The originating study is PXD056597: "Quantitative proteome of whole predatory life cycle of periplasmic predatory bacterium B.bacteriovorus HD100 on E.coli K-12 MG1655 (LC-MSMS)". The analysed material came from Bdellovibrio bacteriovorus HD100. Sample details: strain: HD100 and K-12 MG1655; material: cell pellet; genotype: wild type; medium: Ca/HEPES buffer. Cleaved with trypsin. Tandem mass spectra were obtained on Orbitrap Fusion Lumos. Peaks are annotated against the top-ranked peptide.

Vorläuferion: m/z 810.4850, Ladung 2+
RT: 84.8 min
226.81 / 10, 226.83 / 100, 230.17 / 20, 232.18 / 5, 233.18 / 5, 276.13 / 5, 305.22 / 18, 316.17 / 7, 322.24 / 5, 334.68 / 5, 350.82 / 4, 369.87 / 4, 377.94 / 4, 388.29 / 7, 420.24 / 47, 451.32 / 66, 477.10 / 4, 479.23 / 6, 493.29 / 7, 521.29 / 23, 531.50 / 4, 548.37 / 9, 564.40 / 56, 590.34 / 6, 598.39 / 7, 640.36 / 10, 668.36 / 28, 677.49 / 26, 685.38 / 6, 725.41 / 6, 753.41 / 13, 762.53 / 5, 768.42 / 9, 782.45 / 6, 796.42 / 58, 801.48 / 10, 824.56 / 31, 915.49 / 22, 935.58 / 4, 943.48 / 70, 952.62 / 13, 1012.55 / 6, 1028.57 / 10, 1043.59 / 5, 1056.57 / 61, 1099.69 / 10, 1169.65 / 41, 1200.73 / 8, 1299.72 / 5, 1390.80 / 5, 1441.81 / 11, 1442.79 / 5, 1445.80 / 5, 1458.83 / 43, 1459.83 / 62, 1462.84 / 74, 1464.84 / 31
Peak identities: y1 +K[TMTpro] (451.32), y2 +L (564.40), y3 +I (677.49), y4 +F (824.56), y5 +Q (952.62), y6 +F (1099.69), y7 +T (1200.73), b1 +[TMTpro]-D (420.24), b2 +T (521.29), b3 +F (668.36), b4 +Q (796.42), b5 +F (943.48), b6 +I (1056.57), b7 +L (1169.65), y5-17 (935.58), a2 (493.29), a3 (640.36), a4 (768.42), a5 (915.49), a6 (1028.57), p-18^2 (801.48), internal-FQ (276.13), cleaved tag (305.22)
Best match: [TMTpro]-DTFQFILK[TMTpro]
Confidence: very strong, 99%
Could also be: none
Molecular formula: C65[13C]14H124N12[15N]4O19
Theoretical neutral mass: 1618.9580 Da
Mass error: -1.6 ppm
Share of listed intensity explained: 56%
Bonds covered: 7 of 7
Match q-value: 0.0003
Protein match: Maltose/maltodextrin transport permease homologue (malF, Q6MNM0)
Protein positions: 213-220
Species: Bdellovibrio bacteriovorus
Observed mass: 1618.955 Da